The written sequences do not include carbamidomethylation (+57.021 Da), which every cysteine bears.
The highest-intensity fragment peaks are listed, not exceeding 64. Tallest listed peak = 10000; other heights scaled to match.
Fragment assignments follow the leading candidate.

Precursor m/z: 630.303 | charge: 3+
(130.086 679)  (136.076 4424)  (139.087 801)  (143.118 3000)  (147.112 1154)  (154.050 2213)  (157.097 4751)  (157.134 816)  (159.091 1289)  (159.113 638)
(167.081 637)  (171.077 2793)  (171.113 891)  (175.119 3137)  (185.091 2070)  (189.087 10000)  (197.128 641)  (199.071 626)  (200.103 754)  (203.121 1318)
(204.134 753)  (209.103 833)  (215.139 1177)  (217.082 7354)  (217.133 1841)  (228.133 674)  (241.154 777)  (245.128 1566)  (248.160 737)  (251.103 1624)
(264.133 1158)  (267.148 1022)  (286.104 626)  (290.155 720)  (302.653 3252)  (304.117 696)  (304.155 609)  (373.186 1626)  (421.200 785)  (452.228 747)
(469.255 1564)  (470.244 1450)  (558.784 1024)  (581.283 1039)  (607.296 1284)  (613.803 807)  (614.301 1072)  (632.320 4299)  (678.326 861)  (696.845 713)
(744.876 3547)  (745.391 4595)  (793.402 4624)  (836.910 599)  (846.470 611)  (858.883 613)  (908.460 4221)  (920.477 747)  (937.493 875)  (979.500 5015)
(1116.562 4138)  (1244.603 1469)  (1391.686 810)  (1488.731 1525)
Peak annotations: 189.087 [a2] | 217.082 [b2] | 979.500 [y7] | 157.097 [int SP-CO] | 793.402 [y12++] | 745.391 [y5] | 136.076 [imm Y] | 632.320 [y4] | 908.460 [y6] | 1116.562 [y8] | 744.876 [y11++] | 175.119 [y1] | 185.091 [int SP] | 217.133 [int PF-CO] | 373.186 [int PFQ] | 245.128 [int PF] | 469.255 [y3] | 1488.731 [y11] | 1244.603 [y9] | 607.296 [int PPFQH] | 614.301 [y9-NH3++] | 581.283 [int PFQHA] | 558.784 [y8++] | 209.103 [int HA] | 1391.686 [y10] | 452.228 [y3-NH3] | 304.117 [b3] | 167.081 [int SP-H2O] | 199.071 [b2-H2O] | 286.104 [b3-H2O] | 836.910 [y13++]
ID: SESPPFQHAYLYFFR 0.99
PTMs: none
Elemental formula: C92H121N21O23
Calculated monoisotopic mass: 1887.8944 Da
Explained intensity: 69%
Cleavages seen: 12 of 14
Observed mass: 1887.887 Da
Order taken from the database: S1-E2

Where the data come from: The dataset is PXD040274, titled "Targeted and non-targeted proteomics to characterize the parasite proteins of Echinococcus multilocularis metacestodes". The material is from Echinococcus multilocularis. Sample details: material: metacestode vesicle tissue; method: nanoLC C18, Q Exactive, data-dependent label-free. Proteolytic enzyme: trypsin. Dissociation method: HCD.